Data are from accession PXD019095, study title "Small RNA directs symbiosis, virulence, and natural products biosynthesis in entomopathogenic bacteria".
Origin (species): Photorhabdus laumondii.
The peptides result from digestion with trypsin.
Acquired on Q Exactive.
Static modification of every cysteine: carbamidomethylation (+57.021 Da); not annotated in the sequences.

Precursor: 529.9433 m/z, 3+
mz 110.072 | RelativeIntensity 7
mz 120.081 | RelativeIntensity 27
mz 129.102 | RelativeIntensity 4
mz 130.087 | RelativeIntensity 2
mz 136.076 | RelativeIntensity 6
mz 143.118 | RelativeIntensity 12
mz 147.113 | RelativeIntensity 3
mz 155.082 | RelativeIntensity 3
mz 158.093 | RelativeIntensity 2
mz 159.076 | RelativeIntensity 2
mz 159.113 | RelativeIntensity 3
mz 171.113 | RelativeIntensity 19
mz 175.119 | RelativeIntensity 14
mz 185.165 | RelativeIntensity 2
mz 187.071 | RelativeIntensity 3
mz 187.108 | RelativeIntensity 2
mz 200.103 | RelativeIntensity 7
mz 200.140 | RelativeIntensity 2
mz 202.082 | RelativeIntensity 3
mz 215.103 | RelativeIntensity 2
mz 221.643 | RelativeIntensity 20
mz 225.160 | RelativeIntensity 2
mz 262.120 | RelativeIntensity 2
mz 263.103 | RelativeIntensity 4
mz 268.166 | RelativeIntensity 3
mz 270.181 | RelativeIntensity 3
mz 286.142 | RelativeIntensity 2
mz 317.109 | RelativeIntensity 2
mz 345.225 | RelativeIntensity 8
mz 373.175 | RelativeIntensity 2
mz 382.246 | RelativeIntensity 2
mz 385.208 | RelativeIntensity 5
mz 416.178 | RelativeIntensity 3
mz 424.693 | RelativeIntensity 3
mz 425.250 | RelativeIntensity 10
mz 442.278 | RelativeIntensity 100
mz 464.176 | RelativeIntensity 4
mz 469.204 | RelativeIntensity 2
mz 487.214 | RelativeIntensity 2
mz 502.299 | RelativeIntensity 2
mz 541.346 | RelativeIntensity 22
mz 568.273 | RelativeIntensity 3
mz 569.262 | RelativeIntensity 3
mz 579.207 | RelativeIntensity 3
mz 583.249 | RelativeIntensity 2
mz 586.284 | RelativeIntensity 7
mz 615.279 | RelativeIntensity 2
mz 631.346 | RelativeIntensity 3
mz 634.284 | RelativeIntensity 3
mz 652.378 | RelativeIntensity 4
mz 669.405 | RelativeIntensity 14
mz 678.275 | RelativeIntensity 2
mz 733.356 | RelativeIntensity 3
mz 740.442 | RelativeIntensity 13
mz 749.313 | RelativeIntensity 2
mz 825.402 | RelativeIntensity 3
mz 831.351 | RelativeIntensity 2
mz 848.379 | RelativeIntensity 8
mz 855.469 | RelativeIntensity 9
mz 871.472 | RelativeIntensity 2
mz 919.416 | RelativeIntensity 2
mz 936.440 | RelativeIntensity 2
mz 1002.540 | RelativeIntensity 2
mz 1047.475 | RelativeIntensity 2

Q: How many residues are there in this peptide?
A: Length: 15 residues.

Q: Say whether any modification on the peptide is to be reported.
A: Negative.

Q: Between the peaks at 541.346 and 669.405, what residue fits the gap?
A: Subtraction gives 128.059, which matches the residue mass of glutamine (Q) (128.059).

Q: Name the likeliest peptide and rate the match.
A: VAVDSNFDAQVPGLR
Match confidence: near certain, 99%

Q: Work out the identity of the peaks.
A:
442.278 y(4)
120.081 imm(F)
541.346 y(5)
221.643 y(4)(2+)
171.113 b(2)
175.119 y(1)
669.405 y(6)
740.442 y(7)
143.118 a(2)
425.250 y(4)-NH3
855.469 y(8)
345.225 y(3)
848.379 b(8)
586.284 b(6)
200.103 int. AQ
385.208 b(4)
263.103 int. FD
652.378 y(6)-NH3
464.176 int. DSNF
270.181 b(3)
733.356 b(7)
155.082 int. PG
416.178 int. VDSN
202.082 int. SN
568.273 b(6)-H2O
569.262 b(6)-NH3
187.071 int. DA
268.166 int. PGL
919.416 b(9)
215.103 int. VD
1047.475 b(10)
831.351 b(8)-NH3
262.120 int. NF
1002.540 y(9)
286.142 int. AVD
158.093 y(1)-NH3
317.109 int. DSN
159.076 int. DA-CO
373.175 int. AVDS
187.108 int. VD-CO

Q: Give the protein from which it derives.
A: Killer protein of pyocin s3 (GPY51_16160, A0A6L9JUP4), residues 516 to 530.

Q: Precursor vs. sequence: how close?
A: The mass error is +1.8 ppm, as the calculated m/z is 529.9424.

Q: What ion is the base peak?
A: Peak at m/z 442.278, assigned y(4): the last 4 residues (PGLR), charge 1+.

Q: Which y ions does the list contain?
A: y1, y3, y4, y5, y6, y7, y8 and y9.